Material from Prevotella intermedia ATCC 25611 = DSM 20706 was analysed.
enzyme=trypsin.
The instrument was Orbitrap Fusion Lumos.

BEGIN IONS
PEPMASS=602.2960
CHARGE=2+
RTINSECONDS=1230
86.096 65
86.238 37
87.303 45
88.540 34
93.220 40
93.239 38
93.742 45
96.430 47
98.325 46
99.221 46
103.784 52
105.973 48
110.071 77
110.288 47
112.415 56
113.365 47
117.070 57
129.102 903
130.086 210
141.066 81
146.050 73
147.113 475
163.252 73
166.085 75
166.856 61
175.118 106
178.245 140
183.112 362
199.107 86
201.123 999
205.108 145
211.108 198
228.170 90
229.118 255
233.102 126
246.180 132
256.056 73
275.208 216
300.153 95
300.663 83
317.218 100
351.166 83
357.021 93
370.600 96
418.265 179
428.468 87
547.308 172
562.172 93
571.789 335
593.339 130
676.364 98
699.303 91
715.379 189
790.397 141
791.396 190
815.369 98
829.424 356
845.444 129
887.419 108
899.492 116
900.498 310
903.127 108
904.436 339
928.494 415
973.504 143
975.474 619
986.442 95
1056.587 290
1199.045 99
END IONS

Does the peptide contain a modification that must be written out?
No.

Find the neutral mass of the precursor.
A neutral mass of 1202.577 Da follows from (m/z − 1.00728) × 2.

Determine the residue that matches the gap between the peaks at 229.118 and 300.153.
The two peaks differ by 71.035; this matches alanine (A), residue mass 71.037.

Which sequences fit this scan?
EVANDQETAVK
Probability: 0.99
Alternatives: n/a

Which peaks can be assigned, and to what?
y1 = 147.113, y2 = 246.180, y3 = 317.218, y4 = 418.265, y5 = 547.308, y7 = 790.397, y8 = 904.436, y9 = 975.474, b2 = 229.118, b3 = 300.153, y1-18 = 129.102, y1-17 = 130.086, y2-18 = 228.170, b2-18 = 211.108, a2 = 201.123

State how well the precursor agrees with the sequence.
The calculated m/z is 602.2962, so the error is -0.4 ppm.